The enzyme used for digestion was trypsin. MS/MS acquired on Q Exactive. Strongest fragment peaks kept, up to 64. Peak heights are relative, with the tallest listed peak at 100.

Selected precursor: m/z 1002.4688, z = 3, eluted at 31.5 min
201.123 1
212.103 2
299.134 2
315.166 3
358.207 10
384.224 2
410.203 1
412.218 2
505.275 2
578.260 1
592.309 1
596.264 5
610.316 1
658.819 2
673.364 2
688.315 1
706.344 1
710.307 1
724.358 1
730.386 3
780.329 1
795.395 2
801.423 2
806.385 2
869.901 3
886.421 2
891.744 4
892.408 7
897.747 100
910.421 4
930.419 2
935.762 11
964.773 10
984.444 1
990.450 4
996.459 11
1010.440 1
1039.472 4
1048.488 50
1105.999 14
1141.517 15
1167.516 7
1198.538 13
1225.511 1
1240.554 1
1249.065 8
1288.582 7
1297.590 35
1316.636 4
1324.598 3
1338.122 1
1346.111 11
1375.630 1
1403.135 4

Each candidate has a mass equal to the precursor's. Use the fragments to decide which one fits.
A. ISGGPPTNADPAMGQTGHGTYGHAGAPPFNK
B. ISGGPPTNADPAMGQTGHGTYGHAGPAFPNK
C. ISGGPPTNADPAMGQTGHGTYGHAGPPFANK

ISGGPPTNADPAMGQTGHGTYGHAGPAFPNK (B).

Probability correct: 0.99
Fragment assignments:
358.21	y(3)+
505.28	y(4)+
673.36	y(6)+
730.39	y(7)+
801.42	y(8)+
1316.64	y(13)+
658.82	y(13)++
806.39	y(16)++
1048.49	y(21)++
1106.00	y(22)++
1141.52	y(23)++
1198.54	y(24)++
1249.07	y(25)++
1297.59	y(26)++
1346.11	y(27)++
1403.14	y(29)++
935.76	y(29)+++
964.77	y(30)+++
201.12	b(2)+
315.17	b(4)+
412.22	b(5)+
610.32	b(7)+
724.36	b(8)+
795.40	b(9)+
910.42	b(10)+
1324.60	b(28)++
1039.47	y(21)-H2O++
1240.55	y(25)-NH3++
1288.58	y(26)-H2O++
592.31	b(7)-H2O+
706.34	b(8)-H2O+
892.41	b(10)-H2O+
990.45	b(11)-NH3+
384.22	a(5)+
996.46	parent-H2O+++
212.10	PN internal
299.13	SGGP internal
410.20	PPTN internal
596.26	PPTNAD internal